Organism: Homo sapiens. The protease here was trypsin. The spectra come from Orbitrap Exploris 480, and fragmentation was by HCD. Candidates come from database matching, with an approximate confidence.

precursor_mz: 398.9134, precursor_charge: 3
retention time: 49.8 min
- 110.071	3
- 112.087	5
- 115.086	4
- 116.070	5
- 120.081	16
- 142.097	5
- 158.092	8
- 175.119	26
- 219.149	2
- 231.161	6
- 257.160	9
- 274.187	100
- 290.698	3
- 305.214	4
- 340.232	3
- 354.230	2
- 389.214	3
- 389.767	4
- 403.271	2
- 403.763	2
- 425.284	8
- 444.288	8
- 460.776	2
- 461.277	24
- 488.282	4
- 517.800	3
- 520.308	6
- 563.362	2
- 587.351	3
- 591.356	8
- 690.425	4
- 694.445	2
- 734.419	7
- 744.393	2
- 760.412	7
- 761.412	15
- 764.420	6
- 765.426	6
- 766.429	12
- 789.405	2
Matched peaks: y1 +R 175.119 | y2 +V 274.187 | y3 +D 389.214 | y4 +V 488.282 | y5 +V 587.351 | y6 +F 734.419 | b1++ +[TMTpro]-R 231.161 | b3++ +FV 354.230 | b4++ +V 403.763 | b5++ +D 461.277 | y1-NH3 158.092 | y2-NH3 257.160 | b2-NH3 591.356 | b3-NH3 690.425 | R-NH3 immonium 112.087 | F immonium 120.081 | cleaved tag 305.214
Candidate: [TMTpro]-RFVVDVR
Probability correct: 99%
Formula: C48[13C]7H92N14[15N]2O13
Calculated monoisotopic mass: 1193.7205 Da
Explained intensity: 67%
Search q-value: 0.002
Protein: V-type proton ATPase 116 kDa subunit a 3 (TCIRG1, Q13488)
Species: Homo sapiens
Measured neutral mass: 1193.718 Da